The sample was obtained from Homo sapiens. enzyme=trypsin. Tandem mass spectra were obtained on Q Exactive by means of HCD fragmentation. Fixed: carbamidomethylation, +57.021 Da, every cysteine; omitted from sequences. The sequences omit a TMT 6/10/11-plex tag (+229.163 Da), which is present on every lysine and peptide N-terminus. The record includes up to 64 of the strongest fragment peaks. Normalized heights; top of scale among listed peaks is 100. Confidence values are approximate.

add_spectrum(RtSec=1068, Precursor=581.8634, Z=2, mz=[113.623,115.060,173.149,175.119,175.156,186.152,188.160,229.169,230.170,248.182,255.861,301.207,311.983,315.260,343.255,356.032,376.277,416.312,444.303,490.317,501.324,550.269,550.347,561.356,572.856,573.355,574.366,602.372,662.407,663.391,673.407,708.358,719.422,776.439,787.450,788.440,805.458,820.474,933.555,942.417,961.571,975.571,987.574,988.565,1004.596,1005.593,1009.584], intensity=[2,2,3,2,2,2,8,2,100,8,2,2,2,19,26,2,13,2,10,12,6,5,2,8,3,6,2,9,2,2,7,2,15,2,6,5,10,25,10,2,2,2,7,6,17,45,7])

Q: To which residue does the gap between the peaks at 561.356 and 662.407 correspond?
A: The gap equals 101.051 and corresponds to threonine (T), which has a residue mass of 101.048.

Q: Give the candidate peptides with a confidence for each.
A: LTGTANK
Confidence in the match: 0.99

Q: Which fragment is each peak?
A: 230.170: tag ion, 315.260: a1, 343.255: b1, 376.277: y1, 416.312: a2, 444.303: b2, 490.317: y2, 501.324: b3, 561.356: y3, 572.856: precursor-H2O++, 573.355: precursor-NH3++, 602.372: b4, 662.407: y4, 673.407: b5, 719.422: y5, 787.450: b6, 820.474: y6

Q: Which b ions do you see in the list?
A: b1, b2, b3, b4, b5 and b6.

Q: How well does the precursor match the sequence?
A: The error is -0.1 ppm, given a calculated m/z of 581.8634.

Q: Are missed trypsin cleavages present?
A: None.

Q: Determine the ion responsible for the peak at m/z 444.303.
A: The identity of the m/z 444.303 peak is b2: the first 2 residues (LT), charge 1+.